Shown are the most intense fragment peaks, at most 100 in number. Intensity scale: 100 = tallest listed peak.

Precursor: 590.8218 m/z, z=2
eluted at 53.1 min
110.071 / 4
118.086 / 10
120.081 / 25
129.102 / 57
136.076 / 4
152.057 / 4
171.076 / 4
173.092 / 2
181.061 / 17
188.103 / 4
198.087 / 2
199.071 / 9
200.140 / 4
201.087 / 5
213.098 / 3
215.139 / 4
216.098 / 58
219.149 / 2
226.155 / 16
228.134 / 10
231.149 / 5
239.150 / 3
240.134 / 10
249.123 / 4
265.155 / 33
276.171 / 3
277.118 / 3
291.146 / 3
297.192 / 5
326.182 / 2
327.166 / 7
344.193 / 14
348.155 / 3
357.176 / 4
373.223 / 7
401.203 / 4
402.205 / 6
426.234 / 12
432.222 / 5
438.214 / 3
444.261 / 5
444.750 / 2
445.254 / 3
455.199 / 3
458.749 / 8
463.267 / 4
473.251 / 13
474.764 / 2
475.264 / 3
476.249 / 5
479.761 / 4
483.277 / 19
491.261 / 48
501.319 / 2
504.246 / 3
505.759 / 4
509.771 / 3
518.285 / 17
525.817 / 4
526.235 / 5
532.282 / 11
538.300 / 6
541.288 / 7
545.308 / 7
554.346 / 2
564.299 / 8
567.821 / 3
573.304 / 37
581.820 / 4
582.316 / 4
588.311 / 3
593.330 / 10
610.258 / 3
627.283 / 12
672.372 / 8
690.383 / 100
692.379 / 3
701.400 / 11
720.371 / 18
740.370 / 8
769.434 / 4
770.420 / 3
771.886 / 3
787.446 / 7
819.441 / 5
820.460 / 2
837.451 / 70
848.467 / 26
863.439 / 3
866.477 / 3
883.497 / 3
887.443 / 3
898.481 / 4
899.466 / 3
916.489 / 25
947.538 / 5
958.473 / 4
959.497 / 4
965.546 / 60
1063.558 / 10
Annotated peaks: 118.086 = y1+ +V; 265.155 = y2+ +F; 593.330 = y5+ +KAE; 690.383 = y6+ +P; 837.451 = y7+ +F; 965.546 = y8+ +K; 483.277 = y8++; 216.098 = b2+ +SQ; 344.193 = b3+ +K; 491.261 = b4+ +F; 588.311 = b5+ +P; 787.446 = b7+ +KA; 916.489 = b8+ +E; 458.749 = b8++; 1063.558 = b9+ +F; 532.282 = b9++; 672.372 = y6-H2O+; 819.441 = y7-H2O+; 947.538 = y8-H2O+; 474.764 = y8-NH3++; 538.300 = y9-H2O++; 198.087 = b2-H2O+; 199.071 = b2-NH3+; 326.182 = b3-H2O+; 327.166 = b3-NH3+; 473.251 = b4-H2O+; 769.434 = b7-H2O+; 770.420 = b7-NH3+; 898.481 = b8-H2O+; 899.466 = b8-NH3+; 188.103 = a2+; 463.267 = a4+; 581.820 = p-H2O++; 173.092 = int AE-CO; 200.140 = int KA; 201.087 = int AE; 226.155 = int PK; 249.123 = int EF-CO; 276.171 = int KF; 277.118 = int EF; 297.192 = int PKA; 348.155 = int AEF; 373.223 = int KFP; 426.234 = int PKAE; 444.261 = int FPKA; 476.249 = int KAEF; 501.319 = int KFPK; 573.304 = int PKAEF; 120.081 = immonium F
Peptide matches:
- SQKFPKAEFV: 0.99
Calculated mass: 1179.6288 Da
Mass error: +0.2 ppm
Matched intensity: 68%
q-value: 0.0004
Observed mass: 1179.629 Da
Order not fixed by the main ion series: S1-Q2, K6-A7

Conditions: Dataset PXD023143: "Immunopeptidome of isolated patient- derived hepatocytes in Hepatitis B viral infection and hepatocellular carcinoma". Derived from Homo sapiens. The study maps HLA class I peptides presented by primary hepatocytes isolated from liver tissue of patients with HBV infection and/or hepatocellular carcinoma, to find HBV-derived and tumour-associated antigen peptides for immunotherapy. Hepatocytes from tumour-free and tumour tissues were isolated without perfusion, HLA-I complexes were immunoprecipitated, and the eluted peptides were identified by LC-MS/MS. The sample: extract: HLA-I bound peptides (immunoprecipitation). The experiment did not involve protease digestion of the sample. Instrument: Orbitrap Fusion Lumos; fragmentation: HCD.